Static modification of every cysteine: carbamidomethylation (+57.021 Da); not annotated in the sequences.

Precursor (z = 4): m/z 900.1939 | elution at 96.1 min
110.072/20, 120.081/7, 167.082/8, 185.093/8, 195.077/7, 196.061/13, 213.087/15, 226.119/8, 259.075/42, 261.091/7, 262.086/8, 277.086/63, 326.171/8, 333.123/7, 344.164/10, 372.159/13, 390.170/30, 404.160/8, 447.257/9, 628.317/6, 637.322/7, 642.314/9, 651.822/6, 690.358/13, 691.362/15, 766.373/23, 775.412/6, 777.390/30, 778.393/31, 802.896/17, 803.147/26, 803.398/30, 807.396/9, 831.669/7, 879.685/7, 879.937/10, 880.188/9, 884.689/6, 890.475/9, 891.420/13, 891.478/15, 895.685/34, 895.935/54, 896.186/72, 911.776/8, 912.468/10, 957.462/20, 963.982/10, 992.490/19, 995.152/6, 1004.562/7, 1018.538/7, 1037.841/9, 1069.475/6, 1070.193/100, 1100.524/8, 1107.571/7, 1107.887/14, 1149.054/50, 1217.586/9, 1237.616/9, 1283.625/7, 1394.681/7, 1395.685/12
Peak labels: 110.072 is immonium H, 167.082 is PS-H2O internal, 185.093 is PS internal, 213.087 is b(2)-CH4SO, 226.119 is PGA internal, 259.075 is b(2)-H2O, 277.086 is b(2), 326.171 is b(3)-CH4SO, 372.159 is b(3)-H2O, 390.170 is b(3), 642.314 is b(12)-H2O²⁺, 766.373 is y(21)³⁺, 802.896 is y(30)⁴⁺, 803.147 is y(30)⁴⁺+i, 803.398 is y(30)⁴⁺+2i, 895.685 is precursor-H2O⁴⁺, 895.935 is precursor-NH3⁴⁺, 896.186 is precursor-NH3⁴⁺+i, 911.776 is y(25)³⁺, 957.462 is y(26)³⁺, 963.982 is y(17)²⁺, 992.490 is y(18)²⁺, 995.152 is y(27)³⁺, 1018.538 is y(9), 1037.841 is y(29)³⁺, 1070.193 is y(30)³⁺, 1100.524 is y(20)²⁺, 1107.887 is y(31)³⁺, 1149.054 is y(21)²⁺, 1217.586 is y(22)²⁺, 1283.625 is b(12)-H2O
Proposed peptides:
1. EM[Oxidation]LPGALHGELHPSEGPWGAPREDMTPLNLSSR	0.90
Modifications: oxidation on M2; Theoretical neutral mass: 3596.7140 Da; Precursor error: +9.0 ppm; Share of listed intensity explained: 69%; Source protein: Protein Wiz (WIZ, O95785); Protein positions: 1188-1220; Taxon: Homo sapiens; Neutral mass: 3596.746 Da; Order not shown by the fragments: E1-M2, G5-A6, G9-L11, S14-E15, P17-D24, M25-R33

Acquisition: Sample source (organism): Homo sapiens. Sample details: strain: U2OS; material: cells; method: Q Exactive HF. Enzyme: trypsin. Fragmentation method: HCD.